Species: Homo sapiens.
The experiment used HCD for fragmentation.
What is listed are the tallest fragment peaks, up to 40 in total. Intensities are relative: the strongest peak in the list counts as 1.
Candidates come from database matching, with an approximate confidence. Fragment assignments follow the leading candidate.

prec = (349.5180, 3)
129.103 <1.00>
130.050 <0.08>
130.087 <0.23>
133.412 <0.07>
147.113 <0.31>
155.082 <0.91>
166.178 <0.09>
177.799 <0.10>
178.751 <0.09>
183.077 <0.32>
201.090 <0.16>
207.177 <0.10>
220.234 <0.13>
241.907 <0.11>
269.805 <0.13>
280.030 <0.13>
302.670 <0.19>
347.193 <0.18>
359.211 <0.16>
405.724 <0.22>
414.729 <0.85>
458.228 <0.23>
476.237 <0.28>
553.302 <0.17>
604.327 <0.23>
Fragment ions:
- y1 +K, 147.113
- y3 +AE, 347.193
- y4 +E, 476.237
- y5 +K, 604.327
- y5 2+, 302.670
- y6 2+ +L, 359.211
- b2 +EA, 201.090
- y1-H2O, 129.103
- y1-NH3, 130.087
- y4-H2O, 458.228
- y7-H2O 2+, 414.729
- b2-H2O, 183.077
- b5-H2O, 553.302
ID: EAELKEAEK (highly likely)
Modifications: none
Calculated mass: 1045.5292 Da
Matched intensity: 67%
Bonds covered: 6 of 8